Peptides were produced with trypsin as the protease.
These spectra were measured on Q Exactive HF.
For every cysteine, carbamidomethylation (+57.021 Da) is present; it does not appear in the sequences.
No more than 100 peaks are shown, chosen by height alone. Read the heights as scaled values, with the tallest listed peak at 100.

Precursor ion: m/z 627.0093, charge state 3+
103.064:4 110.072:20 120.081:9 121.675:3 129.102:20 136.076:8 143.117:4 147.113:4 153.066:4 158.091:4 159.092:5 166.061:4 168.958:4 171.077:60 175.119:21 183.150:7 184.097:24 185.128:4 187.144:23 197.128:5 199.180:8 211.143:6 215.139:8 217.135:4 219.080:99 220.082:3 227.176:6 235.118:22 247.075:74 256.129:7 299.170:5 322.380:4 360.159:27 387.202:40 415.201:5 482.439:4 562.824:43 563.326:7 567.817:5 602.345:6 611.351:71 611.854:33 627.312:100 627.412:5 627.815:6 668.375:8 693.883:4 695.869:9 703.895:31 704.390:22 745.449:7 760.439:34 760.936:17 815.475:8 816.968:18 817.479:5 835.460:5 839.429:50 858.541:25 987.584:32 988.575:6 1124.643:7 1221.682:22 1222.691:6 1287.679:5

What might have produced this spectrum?
DMLLANPHELSLLKER, 0.99

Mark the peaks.
a2 at 219.080, b2 at 247.075, y10^2+ at 611.351, y9^2+ at 562.824, y13^2+ at 760.439, y10^2+ M+1 at 611.854, y8 at 987.584, y12^2+ at 703.895, b3 at 360.159, y7 at 858.541, y12^2+ M+1 at 704.390, internal PH at 235.118, y1 at 175.119, Imm-H at 110.072, y13^2+ M+1 at 760.936, internal LL-CO at 199.180, y11^2+ at 668.375, y9 at 1124.643, y9^2+ M+1 at 563.326, internal LL at 227.176, y10-H2O^2+ at 602.345, internal LAN at 299.170, internal LA at 185.128, y1-NH3 at 158.091, a2 M+1 at 220.082